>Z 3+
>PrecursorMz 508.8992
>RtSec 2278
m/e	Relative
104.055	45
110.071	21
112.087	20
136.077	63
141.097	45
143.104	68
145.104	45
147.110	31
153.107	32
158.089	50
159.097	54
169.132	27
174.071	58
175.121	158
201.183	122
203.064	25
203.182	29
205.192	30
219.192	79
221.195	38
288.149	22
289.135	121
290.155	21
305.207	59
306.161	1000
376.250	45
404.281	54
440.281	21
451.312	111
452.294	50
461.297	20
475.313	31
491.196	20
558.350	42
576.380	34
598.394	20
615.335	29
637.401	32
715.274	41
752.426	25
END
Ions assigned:
- imm(R-NH3), 112.087
- imm(Y), 136.077
- y1, 175.121
- b1, 376.250
- y6, 715.274
Peptide: (+304.21)-AFDTAGNGYC(+45.99)R
Estimated probability: 0.90
Next best: none in contention
Theoretical neutral mass: 1523.6804 Da
Error: -3.0 ppm
Cleavages seen: 3 of 10
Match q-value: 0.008
Protein: Fatty acid synthase (FASN, P49327)
Protein's organism: Homo sapiens
Stretches of unproven order: F2-A5, G6-C10

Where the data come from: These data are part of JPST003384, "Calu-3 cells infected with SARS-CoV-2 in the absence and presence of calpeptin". Organism of origin: Homo sapiens. Conditions of this sample: strain: Calu-3; material: cells. The protease used was trypsin. Source instrument: TripleTOF 5600.